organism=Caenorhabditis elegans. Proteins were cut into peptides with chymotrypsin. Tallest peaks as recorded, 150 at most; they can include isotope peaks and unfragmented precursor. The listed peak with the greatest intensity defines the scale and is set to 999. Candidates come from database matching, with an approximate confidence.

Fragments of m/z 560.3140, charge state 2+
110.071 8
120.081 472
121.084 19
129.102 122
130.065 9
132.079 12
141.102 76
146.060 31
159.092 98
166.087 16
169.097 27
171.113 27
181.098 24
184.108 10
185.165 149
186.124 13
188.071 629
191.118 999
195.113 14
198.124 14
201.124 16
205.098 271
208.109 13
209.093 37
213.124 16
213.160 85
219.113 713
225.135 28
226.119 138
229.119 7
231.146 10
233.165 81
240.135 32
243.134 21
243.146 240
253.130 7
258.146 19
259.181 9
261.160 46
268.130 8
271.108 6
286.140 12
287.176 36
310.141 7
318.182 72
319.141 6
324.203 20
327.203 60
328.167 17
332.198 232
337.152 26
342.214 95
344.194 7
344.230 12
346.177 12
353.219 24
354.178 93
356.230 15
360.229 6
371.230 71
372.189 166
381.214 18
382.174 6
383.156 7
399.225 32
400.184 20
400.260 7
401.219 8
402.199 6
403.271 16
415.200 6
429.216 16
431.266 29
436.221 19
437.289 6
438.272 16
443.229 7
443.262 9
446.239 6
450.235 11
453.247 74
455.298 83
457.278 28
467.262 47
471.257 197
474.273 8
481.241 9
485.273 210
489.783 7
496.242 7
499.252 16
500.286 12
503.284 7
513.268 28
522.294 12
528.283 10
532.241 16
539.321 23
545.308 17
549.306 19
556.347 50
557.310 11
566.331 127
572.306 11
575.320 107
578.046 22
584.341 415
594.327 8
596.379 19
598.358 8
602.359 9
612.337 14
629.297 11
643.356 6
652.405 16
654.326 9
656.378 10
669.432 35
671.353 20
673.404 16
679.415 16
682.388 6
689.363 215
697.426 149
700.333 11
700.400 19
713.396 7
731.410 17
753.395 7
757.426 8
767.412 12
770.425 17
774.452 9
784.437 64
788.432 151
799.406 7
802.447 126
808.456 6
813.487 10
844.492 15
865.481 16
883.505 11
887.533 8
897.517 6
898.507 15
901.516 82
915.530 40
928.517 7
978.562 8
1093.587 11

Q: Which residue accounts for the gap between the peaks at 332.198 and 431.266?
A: Observed difference: 99.068. Matching residue: valine (V). Residue mass: 99.068.

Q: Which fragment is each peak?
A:
y1	205.098
y2	318.182
y4	575.320
y5	689.363
y6	788.432
y7	901.516
b2	219.113
b3	332.198
b4	431.266
b5	545.308
b6	673.404
b7	802.447
b8	915.530
y3-H2O	429.216
y4-H2O	557.310
y5-H2O	671.353
y6-H2O	770.425
y7-H2O	883.505
b5-NH3	528.283
b6-NH3	656.378
b7-H2O	784.437
b8-H2O	897.517
b8-NH3	898.507
a2	191.118
a4	403.271
a7	774.452
a8	887.533
internal LV-CO	185.165
internal LV	213.160
internal FL-CO	233.165
internal KE-H2O	240.135
internal EL	243.134
internal NK	243.146
internal KE	258.146
internal FL	261.160
internal LVN	327.203
internal VNK	342.214
internal KEL-H2O	353.219
internal NKE-H2O	354.178
internal FLV	360.229
internal KEL	371.230
internal NKE	372.189
internal LVNK	455.298
internal VNKE	471.257
internal FLVN	474.273
internal NKEL	485.273
imm. F	120.081
imm. W	159.092
imm. F iso1	121.084

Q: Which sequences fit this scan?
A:
1. AFLVNKELW (confidence 0.99)